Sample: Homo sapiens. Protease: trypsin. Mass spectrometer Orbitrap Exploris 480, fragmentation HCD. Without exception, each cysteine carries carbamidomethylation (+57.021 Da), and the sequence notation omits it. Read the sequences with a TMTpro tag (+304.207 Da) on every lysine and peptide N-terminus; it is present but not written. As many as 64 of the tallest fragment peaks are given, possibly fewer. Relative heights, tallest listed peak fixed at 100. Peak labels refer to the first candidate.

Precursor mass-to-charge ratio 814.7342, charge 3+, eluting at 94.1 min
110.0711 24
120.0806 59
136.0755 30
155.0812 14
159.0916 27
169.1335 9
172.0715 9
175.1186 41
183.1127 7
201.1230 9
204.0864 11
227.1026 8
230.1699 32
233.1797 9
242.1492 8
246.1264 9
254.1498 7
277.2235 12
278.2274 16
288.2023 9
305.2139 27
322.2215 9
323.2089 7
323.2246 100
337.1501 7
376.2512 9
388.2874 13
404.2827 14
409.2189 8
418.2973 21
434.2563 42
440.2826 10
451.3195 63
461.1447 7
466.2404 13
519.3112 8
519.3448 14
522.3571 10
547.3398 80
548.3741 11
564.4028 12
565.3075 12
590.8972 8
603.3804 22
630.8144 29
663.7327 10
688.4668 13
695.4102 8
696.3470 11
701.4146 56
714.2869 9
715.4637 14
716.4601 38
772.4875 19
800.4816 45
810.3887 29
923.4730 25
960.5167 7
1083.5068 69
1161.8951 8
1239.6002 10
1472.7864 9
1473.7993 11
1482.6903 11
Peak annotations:
ion	m/z
y1	175.12
y3	409.22
y4	466.24
y5	565.31
y6	696.35
y7	810.39
y8	923.47
y9	1083.51
y11	1239.60
y13	1482.69
b1	434.26
b2	547.34
b4	701.41
b5	800.48
b6	960.52
a2	519.34
a5	772.49
internal PG	155.08
internal NG	172.07
internal PGV	254.15
internal CENG	461.14
imm(F)	120.08
intact tag	305.21
Best match: EIPGVCENGVCINMVGSFR
Match probability: 99%
Alternative assignments: none
Monoisotopic mass: 2441.1826 Da | Intensity explained: 47% | Observed mass: 2441.181 Da | Order taken from the database: P3-G4, E7-N8, G9-V10, S17-F18